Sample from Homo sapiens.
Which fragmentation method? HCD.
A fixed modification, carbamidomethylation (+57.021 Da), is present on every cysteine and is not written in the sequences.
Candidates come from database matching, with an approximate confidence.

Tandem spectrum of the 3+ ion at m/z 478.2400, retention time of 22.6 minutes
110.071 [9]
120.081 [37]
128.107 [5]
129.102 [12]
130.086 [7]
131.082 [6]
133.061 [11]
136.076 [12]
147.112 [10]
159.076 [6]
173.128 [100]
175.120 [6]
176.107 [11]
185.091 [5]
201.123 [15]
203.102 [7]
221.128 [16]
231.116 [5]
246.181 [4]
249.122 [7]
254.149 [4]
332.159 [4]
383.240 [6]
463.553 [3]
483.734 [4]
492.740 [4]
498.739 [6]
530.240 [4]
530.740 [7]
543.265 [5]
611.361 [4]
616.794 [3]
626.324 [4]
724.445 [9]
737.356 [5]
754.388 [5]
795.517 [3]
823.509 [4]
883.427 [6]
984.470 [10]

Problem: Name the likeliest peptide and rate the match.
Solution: SIFTTEQQDHVK
Conf.: confident

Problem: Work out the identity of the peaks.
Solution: y1 +K = 147.112, y2 +V = 246.181, y3 +H = 383.240, y5 +QD = 626.324, y6 +Q = 754.388, y7 +E = 883.427, y8 +T = 984.470, y8^2+ = 492.740, y9^2+ +T = 543.265, y10^2+ +F = 616.794, b2 +SI = 201.123, y1-18 = 129.102, y1-17 = 130.086, y6-17 = 737.356, y8-18^2+ = 483.734, a2 = 173.128, internal TT-18 = 185.091, internal TT = 203.102, internal FT-28 = 221.128, internal FT = 249.122, immonium H = 110.071, immonium F = 120.081

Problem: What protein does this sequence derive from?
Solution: Receptor-type tyrosine-protein phosphatase gamma (PTPRG, P23470), residues 286 to 297.

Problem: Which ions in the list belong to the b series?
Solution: b2.